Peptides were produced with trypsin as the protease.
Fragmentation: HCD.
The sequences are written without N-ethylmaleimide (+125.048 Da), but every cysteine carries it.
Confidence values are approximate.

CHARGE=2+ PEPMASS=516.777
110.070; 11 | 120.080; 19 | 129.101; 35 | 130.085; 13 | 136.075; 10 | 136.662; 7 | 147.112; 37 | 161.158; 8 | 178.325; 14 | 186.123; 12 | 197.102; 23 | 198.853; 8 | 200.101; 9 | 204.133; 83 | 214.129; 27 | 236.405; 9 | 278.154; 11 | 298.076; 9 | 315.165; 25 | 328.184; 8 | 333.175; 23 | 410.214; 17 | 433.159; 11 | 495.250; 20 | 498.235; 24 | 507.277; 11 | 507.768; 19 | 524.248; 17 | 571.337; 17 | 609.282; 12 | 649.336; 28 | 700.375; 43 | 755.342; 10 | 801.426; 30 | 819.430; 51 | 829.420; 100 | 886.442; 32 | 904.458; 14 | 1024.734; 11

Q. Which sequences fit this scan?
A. GRPLFEEGK 99%

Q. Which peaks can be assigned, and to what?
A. 120.08 -> imm. F; 129.10 -> y1-H2O; 130.09 -> y1-NH3; 147.11 -> y1; 186.12 -> y2-H2O; 197.10 -> b2-NH3; 204.13 -> y2; 214.13 -> b2; 315.17 -> y3-H2O; 333.18 -> y3; 410.21 -> y7++; 507.77 -> p-H2O++; 571.34 -> b5; 609.28 -> y5; 700.38 -> b6; 801.43 -> y7-H2O; 819.43 -> y7; 829.42 -> b7; 886.44 -> b8

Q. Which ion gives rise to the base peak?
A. m/z 829.420 is labelled b7, which refers to the first 7 residues (GRPLFEE), charge 1+.

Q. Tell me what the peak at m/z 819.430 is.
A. m/z 819.430 is assigned as y7, that is, the last 7 residues (PLFEEGK), charge 1+.

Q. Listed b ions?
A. b2, b5, b6, b7 and b8.